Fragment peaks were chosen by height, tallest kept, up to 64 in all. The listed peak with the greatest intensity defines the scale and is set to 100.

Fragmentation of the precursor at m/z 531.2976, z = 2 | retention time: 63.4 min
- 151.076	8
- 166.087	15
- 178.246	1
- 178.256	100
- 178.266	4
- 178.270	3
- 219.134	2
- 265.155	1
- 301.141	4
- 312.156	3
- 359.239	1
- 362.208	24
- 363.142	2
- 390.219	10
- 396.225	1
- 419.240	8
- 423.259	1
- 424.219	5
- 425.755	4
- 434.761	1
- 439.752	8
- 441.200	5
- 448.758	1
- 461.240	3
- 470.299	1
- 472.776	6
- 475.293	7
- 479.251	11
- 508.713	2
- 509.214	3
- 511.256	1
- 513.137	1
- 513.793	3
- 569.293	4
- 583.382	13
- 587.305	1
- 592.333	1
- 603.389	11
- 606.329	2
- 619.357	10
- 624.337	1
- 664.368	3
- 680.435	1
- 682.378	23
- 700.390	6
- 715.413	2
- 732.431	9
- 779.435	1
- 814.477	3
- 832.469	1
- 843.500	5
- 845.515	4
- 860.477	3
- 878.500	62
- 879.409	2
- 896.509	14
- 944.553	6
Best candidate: ESIEKLPVF, 99%
Elemental formula: C50H80N10O15 | Calculated monoisotopic mass: 1060.5805 Da | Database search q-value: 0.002 | Protein: [Pyruvate dehydrogenase (acetyl-transferring)] kinase isozyme 4, mitochondrial (PDK4, Q16654) | Taxon: Homo sapiens | Neutral mass: 1060.581 Da
Annotated peaks: 878.50 (b8-H2O) | 362.21 (y3) | 682.38 (b6-H2O) | 166.09 (y1) | 896.51 (b8) | 603.39 (y5) | 390.22 (b7-H2O++) | 732.43 (y6) | 439.75 (b8-H2O++) | 475.29 (y4) | 700.39 (b6) | 441.20 (b4-H2O) | 569.29 (b5-H2O) | 845.52 (y7) | 312.16 (b3-H2O) | 448.76 (b8++) | 265.16 (y2) | 587.31 (b5) | 423.26 (y7++) | 779.44 (b7-H2O)
Further peaks fit a co-eluting peptide: KLVELPYTV/2 at m/z 531.32, with 219.13 (y2) | 470.30 (b4) | 479.25 (y4) | 583.38 (b5) | 592.33 (y5) | 680.44 (b6) | 843.50 (b7) | 944.55 (b8)

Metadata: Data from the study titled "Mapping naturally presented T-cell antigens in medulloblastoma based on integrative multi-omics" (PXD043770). Sample organism: Homo sapiens. Sample conditions: material: brain tumor tissue; clinical group: medulloblastoma; extract: HLA class I immunoprecipitation (W6/32). No protease digestion was performed before the peptides were measured. Fragmentation was carried out by CID, with Orbitrap Fusion Lumos as the instrument.